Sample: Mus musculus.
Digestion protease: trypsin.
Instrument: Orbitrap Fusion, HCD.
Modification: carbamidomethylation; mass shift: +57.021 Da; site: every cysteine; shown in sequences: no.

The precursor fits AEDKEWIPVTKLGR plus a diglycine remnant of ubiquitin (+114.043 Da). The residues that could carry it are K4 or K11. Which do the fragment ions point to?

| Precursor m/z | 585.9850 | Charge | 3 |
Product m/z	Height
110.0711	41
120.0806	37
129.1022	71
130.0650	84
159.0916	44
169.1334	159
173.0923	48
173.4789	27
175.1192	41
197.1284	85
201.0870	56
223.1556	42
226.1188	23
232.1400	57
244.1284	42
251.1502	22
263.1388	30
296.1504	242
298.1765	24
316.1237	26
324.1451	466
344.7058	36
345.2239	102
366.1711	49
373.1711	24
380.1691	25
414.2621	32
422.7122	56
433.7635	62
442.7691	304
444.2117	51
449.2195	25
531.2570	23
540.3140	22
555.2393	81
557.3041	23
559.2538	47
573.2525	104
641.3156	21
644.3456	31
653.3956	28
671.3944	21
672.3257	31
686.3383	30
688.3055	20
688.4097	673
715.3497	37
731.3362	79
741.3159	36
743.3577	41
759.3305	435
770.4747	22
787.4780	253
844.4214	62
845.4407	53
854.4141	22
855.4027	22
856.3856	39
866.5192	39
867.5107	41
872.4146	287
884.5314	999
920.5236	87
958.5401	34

The site that agrees with y_5 at 688.4097, b_6 at 759.3305 and y_7 at 884.5314 is K11 and not K4. The modification is located at K11, i.e. AEDKEWIPVTK[+114.0429]LGR.

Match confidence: very high
Peak identities: 159.0916 is imm(W); 169.1334 is internal PV-CO; 173.0923 is a_2; 175.1192 is y_1; 197.1284 is internal PV; 201.0870 is b_2; 232.1400 is y_2; 244.1284 is internal DK; 298.1765 is internal PVT; 344.7058 is y_5^2; 345.2239 is y_3; 373.1711 is internal EDK; 380.1691 is b_6^2; 433.7635 is y_7-H2O^2; 442.7691 is y_7^2; 444.2117 is b_4; 540.3140 is internal PVTK[+114.0429]; 555.2393 is b_5-H2O; 557.3041 is internal KEWI; 559.2538 is internal DKEW; 573.2525 is b_5; 653.3956 is internal PVTK[+114.0429]L; 688.4097 is y_5; 731.3362 is a_6; 741.3159 is b_6-H2O; 759.3305 is b_6; 787.4780 is y_6; 844.4214 is a_7; 866.5192 is y_7-H2O; 867.5107 is y_7-NH3; 872.4146 is b_7; 884.5314 is y_7